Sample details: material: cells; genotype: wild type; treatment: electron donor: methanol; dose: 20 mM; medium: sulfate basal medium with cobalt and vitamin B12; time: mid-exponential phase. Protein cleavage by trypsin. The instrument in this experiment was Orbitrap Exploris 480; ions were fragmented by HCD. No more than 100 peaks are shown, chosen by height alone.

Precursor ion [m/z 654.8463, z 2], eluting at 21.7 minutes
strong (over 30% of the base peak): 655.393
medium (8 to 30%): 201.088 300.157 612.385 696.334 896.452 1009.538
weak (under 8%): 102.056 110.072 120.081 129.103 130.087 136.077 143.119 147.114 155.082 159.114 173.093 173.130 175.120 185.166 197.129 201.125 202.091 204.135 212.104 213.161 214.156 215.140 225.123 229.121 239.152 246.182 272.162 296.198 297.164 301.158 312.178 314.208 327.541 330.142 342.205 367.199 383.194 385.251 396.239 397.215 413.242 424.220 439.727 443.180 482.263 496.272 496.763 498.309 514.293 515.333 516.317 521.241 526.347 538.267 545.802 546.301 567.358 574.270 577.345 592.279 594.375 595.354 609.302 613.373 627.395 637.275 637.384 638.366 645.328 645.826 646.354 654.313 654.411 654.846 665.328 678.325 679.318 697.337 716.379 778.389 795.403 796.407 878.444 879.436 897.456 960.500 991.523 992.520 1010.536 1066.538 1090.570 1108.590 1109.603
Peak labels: y1+ +K (147.114), y2+ +G (204.135), y3+ +Y (367.199), y4+ +G (424.220), y5+ +N (538.267), y6+ +A (609.302), y7+ +S (696.334), y8+ +V (795.403), y9+ +T (896.452), y10+ +L (1009.538), b2+ +AE (201.088), b3+ +V (300.157), b4+ +L (413.242), b5+ +T (514.293), y1-H2O+ (129.103), y1-NH3+ (130.087), y5-NH3+ (521.241), y6-NH3+ (592.279), y7-H2O+ (678.325), y9-H2O+ (878.444), y9-H2O++ (439.727), y10-H2O+ (991.523), y10-NH3++ (496.763), y11-H2O++ (545.802), b6-H2O+ (595.354), a2+ (173.093), a3+ (272.162), precursor++ (654.846), internal TV-CO (173.130), internal VL-CO (185.166), internal LT-H2O (197.129), internal TV (201.125), internal VL (213.161), internal LT (215.140), internal EV (229.121), internal VLT-H2O (296.198), internal VLT (314.208), internal SANG (330.142), internal EVL (342.205), imm E (102.056), imm Y (136.077), b2+ isotope (202.091), b3+ isotope (301.158), y11-H2O++ isotope (546.301), y7+ isotope (697.337), y8+ isotope (796.407), y9+ isotope (897.456), y10-H2O+ isotope (992.520), y10+ isotope (1010.536)
Best hit: AEVLTVSANGYGK
Match confidence: very strong, 99%
Runners-up: n/a
PTMs: none | Formula: C57H93N15O20 | Matched intensity: 44% | Source protein: DNA gyrase subunit A (gyrA, A0A4P6HF42) | Protein positions: 703-715 | Stretches of unproven order: A1-E2